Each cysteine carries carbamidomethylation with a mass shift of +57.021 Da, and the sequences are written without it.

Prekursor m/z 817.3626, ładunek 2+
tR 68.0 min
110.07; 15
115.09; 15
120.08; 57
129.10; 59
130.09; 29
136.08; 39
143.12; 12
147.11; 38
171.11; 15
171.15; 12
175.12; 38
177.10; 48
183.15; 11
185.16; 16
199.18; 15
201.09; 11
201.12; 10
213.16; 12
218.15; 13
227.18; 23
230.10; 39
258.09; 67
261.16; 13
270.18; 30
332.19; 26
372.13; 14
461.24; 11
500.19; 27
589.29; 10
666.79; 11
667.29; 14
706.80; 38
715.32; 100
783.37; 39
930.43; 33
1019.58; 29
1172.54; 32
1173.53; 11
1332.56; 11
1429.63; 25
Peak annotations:
imm. H	110.07
imm. F	120.08
y1-H2O	129.10
y1-NH3	130.09
y1	147.11
a2	177.10
y2-NH3	201.12
y2	218.15
int PC-CO	230.10
int PC	258.09
y3	332.19
int PCN	372.13
y4	461.24
int PCNQ	500.19
y5	589.29
y11²⁺	666.79
y11²⁺ iso1	667.29
y12-NH3²⁺	706.80
y12²⁺	715.32
y7	783.37
y8	930.43
y10	1172.54
y11	1332.56
y12	1429.63
Possible identities:
- GFPCNQFGHQENAK	99%
Modifications: only the fixed ones
Elemental formula: C70H100N22O22S
Calculated mass: 1632.7103 Da
Mass error: +0.2 ppm
From protein: Glutathione peroxidase 1 (GPX1, P07203)
Residues: 75-88
Stretches of unproven order: G1-F2, N5-Q6, G8-H9

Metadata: The sample derives from Homo sapiens. Sample details: material: liver tissue; method: LC-MS/MS, Q Exactive HF. Note that fragmentation was by HCD.